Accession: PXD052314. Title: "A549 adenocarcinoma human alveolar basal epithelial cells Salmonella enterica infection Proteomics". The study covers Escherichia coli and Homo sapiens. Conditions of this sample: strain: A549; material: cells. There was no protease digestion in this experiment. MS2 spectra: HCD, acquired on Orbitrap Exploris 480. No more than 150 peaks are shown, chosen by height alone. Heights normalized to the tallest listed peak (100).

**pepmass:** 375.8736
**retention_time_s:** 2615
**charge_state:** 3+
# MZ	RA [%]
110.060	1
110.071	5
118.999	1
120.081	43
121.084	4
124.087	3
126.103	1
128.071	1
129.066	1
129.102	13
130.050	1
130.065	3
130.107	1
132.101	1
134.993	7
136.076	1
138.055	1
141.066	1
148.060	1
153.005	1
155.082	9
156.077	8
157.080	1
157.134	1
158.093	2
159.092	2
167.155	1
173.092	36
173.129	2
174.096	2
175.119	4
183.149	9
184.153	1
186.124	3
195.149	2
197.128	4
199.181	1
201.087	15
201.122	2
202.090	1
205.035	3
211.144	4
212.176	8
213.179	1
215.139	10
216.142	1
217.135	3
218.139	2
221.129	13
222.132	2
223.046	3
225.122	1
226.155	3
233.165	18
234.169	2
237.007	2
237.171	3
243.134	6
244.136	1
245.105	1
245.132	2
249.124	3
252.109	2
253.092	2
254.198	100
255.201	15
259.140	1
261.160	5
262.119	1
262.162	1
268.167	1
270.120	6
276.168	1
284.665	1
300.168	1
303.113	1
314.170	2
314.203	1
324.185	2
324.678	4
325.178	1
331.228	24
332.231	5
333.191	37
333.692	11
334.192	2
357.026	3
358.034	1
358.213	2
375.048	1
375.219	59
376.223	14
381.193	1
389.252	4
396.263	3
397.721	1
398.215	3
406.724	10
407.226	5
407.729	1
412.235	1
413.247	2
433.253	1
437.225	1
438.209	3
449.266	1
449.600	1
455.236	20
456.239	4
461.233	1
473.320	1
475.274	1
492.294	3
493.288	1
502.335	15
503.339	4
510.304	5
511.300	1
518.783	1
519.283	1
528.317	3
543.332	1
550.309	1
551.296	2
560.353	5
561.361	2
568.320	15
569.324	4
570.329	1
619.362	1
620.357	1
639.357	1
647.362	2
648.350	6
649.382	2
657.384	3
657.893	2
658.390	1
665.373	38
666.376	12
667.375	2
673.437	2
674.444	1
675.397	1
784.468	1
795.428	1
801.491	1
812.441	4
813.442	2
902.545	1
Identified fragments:
y1	156.077
y2	270.120
y3	398.215
y4	455.236
y5	568.320
y5(2+)	284.665
y6	665.373
y6(2+)	333.191
y7	812.441
y7(2+)	406.724
b2	201.087
b3	314.170
y2-18	252.109
y2-17	253.092
y3-17	381.193
y4-18	437.225
y4-17	438.209
y5-17	551.296
y6-17	648.350
y6-17(2+)	324.678
y9-18(2+)	518.783
a2	173.092
int PL-28	183.149
int GK	186.124
int PL	211.144
int EI-28	215.139
int EI-18	225.122
int IF-28	233.165
int EI	243.134
int IF	261.160
int PLG	268.167
int GKN	300.168
int IFP	358.213
int PLGK	396.263
int PLGKN	510.304
immonium H	110.071
immonium F	120.081
immonium F iso1	121.084
y1 iso1	157.080
a2 iso1	174.096
int PL-28 iso1	184.153
b2 iso1	202.090
int EI-28 iso1	216.142
int IF-28 iso1	234.169
int EI iso1	244.136
int IF iso1	262.162
y6-17(2+) iso1	325.178
y6(2+) iso1	333.692
y6(2+) iso2	334.192
y7(2+) iso1	407.226
y7(2+) iso2	407.729
y4 iso1	456.239
y9-18(2+) iso1	519.283
y5 iso1	569.324
y5 iso2	570.329
y6 iso1	666.376
y6 iso2	667.375
y7 iso1	813.442
Top hit: AEIFPLGKNH
Match confidence: confident, 99%
Other contenders: none
Elemental formula: C52H80N14O14; Theoretical neutral mass: 1124.5978 Da; Precursor error: +1.0 ppm; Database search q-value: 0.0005; Protein: Fructose-2,6-bisphosphatase TIGAR (TIGAR, Q9NQ88); Taxon: Homo sapiens; Neutral mass: 1124.599 Da; Order taken from the database: A1-E2